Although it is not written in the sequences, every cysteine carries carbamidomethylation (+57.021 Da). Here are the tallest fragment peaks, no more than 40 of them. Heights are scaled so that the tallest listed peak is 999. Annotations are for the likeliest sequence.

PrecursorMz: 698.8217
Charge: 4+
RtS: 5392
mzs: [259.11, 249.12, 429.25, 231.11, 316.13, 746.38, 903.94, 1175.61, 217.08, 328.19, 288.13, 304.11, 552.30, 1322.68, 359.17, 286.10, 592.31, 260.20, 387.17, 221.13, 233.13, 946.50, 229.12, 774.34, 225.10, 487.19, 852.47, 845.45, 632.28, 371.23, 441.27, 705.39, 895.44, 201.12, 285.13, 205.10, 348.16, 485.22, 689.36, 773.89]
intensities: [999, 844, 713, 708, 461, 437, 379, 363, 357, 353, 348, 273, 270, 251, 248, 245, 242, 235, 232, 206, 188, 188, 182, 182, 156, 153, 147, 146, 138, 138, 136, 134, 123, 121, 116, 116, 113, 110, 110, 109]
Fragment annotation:
ion	m/z
y2 +LK	260.20
y4 +YE	552.30
y5 +H	689.36
y6 +G	746.38
y7 +V	845.45
y8 +T	946.50
y10 +TQ	1175.61
y11 +F	1322.68
y13²⁺ +SH	773.89
y15²⁺ +PY	903.94
y3-H2O	371.23
y15-NH3²⁺	895.44
b2-H2O	259.11
b3-H2O	316.13
b4-H2O	387.17
a2	249.12
internal-TV	201.12
internal-FG	205.10
internal-TD	217.08
internal-SH	225.10
internal-HF	285.13
internal-TDS-H2O	286.10
internal-TDS	304.11
internal-PYS	348.16
internal-PYSH	485.22
internal-GHYE	487.19
internal-PYSHF	632.28
Best match: EFGAFTDSMPYSHFTQTVGHYELK 90%
PTMs: none
Calculated monoisotopic mass: 2791.2588 Da
Mass error: -0.4 ppm
Backbone bonds with an ion: 10 of 23
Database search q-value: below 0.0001
Neutral mass: 2791.258 Da
Order not fixed by the main ion series: E1-M9, P10-Y11, S12-H13, T15-Q16, Y21-E22, L23-K24

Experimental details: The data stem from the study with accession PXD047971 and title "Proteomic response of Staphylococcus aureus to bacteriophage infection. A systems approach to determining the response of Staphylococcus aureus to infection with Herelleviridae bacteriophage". The sample was sourced from Staphylococcus aureus. The study asks how a phage-resistant clinical Staphylococcus aureus strain of sequence type 239 responds to infection with a Herelleviridae phage. Exponential cultures were either infected with phage vB_SauM-515A1 at MOI 10 or left uninfected for 30 min, in three biological replicates, and analysed by proteomics alongside transcriptomics. Sample details: strain: SA191REV (sequence type 239); material: cells; medium: LB. Digestion enzyme: trypsin. Spectrometer: Q Exactive HF.